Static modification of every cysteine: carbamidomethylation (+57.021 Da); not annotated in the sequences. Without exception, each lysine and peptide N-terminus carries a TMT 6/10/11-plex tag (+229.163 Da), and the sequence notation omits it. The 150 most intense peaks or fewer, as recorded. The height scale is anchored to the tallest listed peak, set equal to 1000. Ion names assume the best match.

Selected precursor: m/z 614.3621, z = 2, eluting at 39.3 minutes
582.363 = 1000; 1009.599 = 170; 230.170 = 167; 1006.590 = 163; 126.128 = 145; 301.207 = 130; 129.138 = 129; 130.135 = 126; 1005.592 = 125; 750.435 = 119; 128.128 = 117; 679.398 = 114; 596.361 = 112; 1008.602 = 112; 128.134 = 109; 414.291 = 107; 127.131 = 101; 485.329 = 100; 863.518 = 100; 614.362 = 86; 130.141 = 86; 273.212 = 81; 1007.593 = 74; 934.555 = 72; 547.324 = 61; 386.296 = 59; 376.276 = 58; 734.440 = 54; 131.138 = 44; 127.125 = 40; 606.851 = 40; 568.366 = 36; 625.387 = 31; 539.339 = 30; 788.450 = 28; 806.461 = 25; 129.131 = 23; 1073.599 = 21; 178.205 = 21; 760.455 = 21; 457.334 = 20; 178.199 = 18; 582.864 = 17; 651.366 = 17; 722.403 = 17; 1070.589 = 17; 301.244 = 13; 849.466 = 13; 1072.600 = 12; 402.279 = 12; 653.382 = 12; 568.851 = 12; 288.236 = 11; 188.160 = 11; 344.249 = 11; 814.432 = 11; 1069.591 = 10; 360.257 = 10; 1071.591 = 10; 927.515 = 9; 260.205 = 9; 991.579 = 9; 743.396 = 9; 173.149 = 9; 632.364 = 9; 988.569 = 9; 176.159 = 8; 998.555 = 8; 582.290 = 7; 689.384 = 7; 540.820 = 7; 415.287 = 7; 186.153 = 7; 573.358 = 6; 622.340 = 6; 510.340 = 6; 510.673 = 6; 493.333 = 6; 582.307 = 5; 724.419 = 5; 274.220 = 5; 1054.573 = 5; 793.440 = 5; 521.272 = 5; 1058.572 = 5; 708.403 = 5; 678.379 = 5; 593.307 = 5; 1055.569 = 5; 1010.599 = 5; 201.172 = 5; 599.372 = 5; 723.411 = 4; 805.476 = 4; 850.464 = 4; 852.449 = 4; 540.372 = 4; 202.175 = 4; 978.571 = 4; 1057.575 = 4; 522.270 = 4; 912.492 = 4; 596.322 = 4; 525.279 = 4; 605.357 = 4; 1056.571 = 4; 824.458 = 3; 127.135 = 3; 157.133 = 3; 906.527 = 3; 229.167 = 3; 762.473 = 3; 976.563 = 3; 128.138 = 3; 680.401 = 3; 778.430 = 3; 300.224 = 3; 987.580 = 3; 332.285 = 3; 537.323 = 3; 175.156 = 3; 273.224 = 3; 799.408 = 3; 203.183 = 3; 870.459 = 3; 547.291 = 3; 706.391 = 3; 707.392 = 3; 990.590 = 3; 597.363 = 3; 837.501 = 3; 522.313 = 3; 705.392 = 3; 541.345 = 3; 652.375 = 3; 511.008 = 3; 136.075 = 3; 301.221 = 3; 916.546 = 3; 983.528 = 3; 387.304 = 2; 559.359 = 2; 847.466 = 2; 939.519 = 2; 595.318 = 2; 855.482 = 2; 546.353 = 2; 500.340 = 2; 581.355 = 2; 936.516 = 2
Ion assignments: 126.128 -> reporter, 127.125 -> reporter, 127.131 -> reporter, 127.135 -> reporter, 128.128 -> reporter, 128.134 -> reporter, 128.138 -> reporter, 129.131 -> reporter, 129.138 -> reporter, 130.135 -> reporter, 130.141 -> reporter, 131.138 -> reporter, 136.075 -> imm. Y, 230.170 -> whole tag, 273.212 -> a1, 301.207 -> b1, 376.276 -> y1, 386.296 -> a2, 387.304 -> a2 isotope, 414.291 -> b2, 457.334 -> a3, 485.329 -> b3, 522.313 -> y2-NH3, 539.339 -> y2, 568.366 -> b4-CH4SO, 582.363 -> prec-CH4SO(2+), 582.864 -> prec-CH4SO(2+) isotope, 596.361 -> y3, 597.363 -> y3 isotope, 605.357 -> prec-H2O(2+), 614.362 -> prec(2+), 625.387 -> b5-CH4SO, 632.364 -> b4, 679.398 -> y4-CH4SO, 680.401 -> y4-CH4SO isotope, 689.384 -> b5, 743.396 -> y4, 750.435 -> y5-CH4SO, 788.450 -> b6-CH4SO, 814.432 -> y5, 824.458 -> a6, 852.449 -> b6, 863.518 -> y6-CH4SO, 927.515 -> y6
Proposed sequence: ALAM[+15.9949]GYK [99%]
Modified residues: oxidation on M4
Theoretical neutral mass: 1226.7099 Da
Mass error: -0.2 ppm
Intensity explained: 69%
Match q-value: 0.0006
Protein match: Trifunctional enzyme subunit beta, mitochondrial (Hadhb, Q99JY0)
Order not fixed by the main ion series: none

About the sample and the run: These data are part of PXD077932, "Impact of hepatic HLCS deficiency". Derived from Mus musculus. Sample details: run type: fraction series; material: liver; genotype: Hlcs floxed; time: 24 h fasted; tmt mix: eGFP-injected control and iCre-injected Hlcs liver knockout; fraction: 10. Digestion: trypsin. The measurements used Orbitrap Fusion Lumos as the mass spectrometer and HCD for fragmentation.